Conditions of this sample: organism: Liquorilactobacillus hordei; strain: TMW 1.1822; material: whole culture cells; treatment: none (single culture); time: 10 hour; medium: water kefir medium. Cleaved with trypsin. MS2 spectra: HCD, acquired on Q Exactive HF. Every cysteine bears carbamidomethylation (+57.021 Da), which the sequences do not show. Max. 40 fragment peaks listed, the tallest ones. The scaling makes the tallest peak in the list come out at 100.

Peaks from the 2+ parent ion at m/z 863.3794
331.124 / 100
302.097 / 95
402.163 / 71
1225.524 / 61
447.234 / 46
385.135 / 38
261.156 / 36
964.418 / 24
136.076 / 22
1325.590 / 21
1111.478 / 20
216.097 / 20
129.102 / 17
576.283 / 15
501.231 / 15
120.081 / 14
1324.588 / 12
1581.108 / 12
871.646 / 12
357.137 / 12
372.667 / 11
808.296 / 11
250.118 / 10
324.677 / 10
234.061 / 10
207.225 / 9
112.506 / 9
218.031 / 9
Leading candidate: TNDAVNFDCLEWNK
Probability: 99%
Mods: only the fixed ones; Elemental formula: C74H108N20O26S; Calculated monoisotopic mass: 1724.7464 Da; Precursor error: -1.3 ppm; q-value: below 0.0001; Stretches of unproven order: T1-N2, D8-L10, N13-K14
Labelled peaks: 261.156 is y2 +NK, 447.234 is y3 +W, 576.283 is y4 +E, 964.418 is y7 +DCL, 1111.478 is y8 +F, 1225.524 is y9 +N, 1324.588 is y10 +V, 216.097 is b2 +TN, 331.124 is b3 +D, 402.163 is b4 +A, 501.231 is b5 +V, 129.102 is y1-H2O, 385.135 is b4-NH3, 120.081 is imm(F)